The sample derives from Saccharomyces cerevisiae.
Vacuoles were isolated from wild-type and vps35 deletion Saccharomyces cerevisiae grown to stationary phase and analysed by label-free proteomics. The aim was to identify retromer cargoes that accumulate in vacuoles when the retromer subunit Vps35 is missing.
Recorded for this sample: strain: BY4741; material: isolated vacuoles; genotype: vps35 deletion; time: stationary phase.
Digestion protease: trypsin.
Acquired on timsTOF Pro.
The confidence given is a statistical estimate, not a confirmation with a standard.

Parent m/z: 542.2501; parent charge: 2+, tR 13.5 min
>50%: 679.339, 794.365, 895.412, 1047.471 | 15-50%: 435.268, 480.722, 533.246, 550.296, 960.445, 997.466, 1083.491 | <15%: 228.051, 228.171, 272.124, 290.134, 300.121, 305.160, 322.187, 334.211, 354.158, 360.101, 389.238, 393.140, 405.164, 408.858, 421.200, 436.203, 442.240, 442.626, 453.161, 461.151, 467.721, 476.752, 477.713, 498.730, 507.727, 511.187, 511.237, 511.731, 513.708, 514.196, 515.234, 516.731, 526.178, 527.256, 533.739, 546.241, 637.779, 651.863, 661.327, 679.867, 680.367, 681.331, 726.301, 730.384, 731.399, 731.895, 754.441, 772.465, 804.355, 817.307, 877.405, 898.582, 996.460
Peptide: STTDEDLFR
Probability correct: 99%
Monoisotopic mass: 1082.4880 Da
Explained intensity: 58%
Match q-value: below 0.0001
Taxon: Saccharomyces cerevisiae
Precursor neutral mass: 1082.486 Da
Matched peaks:
- 322.187: y2 +FR
- 435.268: y3 +L
- 550.296: y4 +D
- 679.339: y5 +E
- 794.365: y6 +D
- 895.412: y7 +T
- 996.460: y8 +T
- 498.730: y8(2+)
- 290.134: b3 +STT
- 405.164: b4 +D
- 305.160: y2-NH3
- 661.327: y5-H2O
- 877.405: y7-H2O
- 272.124: b3-H2O
- 533.246: precursor-H2O(2+)
- 533.739: precursor-NH3(2+)
- 1083.491: precursor
- 360.101: DED internal
- 461.151: TDED internal